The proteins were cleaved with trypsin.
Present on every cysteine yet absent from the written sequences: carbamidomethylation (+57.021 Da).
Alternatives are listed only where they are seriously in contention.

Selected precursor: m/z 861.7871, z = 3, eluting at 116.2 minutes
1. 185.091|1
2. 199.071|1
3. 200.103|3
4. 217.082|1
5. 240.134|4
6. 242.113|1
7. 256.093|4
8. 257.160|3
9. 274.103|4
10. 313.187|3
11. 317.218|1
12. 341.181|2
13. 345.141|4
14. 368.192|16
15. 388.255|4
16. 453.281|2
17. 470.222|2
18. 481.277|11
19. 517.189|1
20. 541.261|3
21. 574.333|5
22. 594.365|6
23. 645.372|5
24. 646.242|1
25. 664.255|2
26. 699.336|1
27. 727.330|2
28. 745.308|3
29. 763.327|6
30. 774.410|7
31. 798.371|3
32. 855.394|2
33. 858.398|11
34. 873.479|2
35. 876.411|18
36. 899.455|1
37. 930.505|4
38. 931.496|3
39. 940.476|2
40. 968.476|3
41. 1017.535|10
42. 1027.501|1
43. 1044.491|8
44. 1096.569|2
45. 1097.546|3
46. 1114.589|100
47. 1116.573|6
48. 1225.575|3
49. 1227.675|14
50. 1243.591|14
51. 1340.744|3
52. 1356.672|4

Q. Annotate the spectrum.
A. 317.22 = y3 +GLK; 388.26 = y4 +A; 574.33 = y5 +W; 645.37 = y6 +A; 774.41 = y7 +E; 873.48 = y8 +V; 930.51 = y9 +G; 1017.54 = y10 +S; 1114.59 = y11 +P; 1227.68 = y12 +L; 1340.74 = y13 +I; 217.08 = b2 +DT; 274.10 = b3 +G; 345.14 = b4 +A; 517.19 = b6 +N[Deamidated]G; 664.26 = b7 +F; 763.33 = b8 +V; 876.41 = b9 +L; 1044.49 = b11 +PA; 1243.59 = b13 +AQ; 1356.67 = b14 +I; 1096.57 = y11-H2O; 199.07 = b2-H2O; 256.09 = b3-H2O; 646.24 = b7-H2O; 745.31 = b8-H2O; 858.40 = b9-H2O; 1225.58 = b13-H2O; 185.09 = int PS; 200.10 = int AQ; 240.13 = int PAA; 242.11 = int PSG; 313.19 = int AQI; 341.18 = int PSGV; 368.19 = int PAAQ; 470.22 = int PSGVE; 481.28 = int PAAQI; 541.26 = int PSGVEA

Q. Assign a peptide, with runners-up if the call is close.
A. DTGAN[Deamidated]GFVLPAAQILPSGVEAWAGLK - 95%

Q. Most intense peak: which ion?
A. At m/z 1114.589 the ion is y11, which denotes the last 11 residues (PSGVEAWAGLK), charge 1+.

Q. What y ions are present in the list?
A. y3, y4, y5, y6, y7, y8, y9, y10, y11, y12 and y13.

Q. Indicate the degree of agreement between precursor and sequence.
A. Compared with the calculated m/z (861.7866), the error amounts to +0.5 ppm.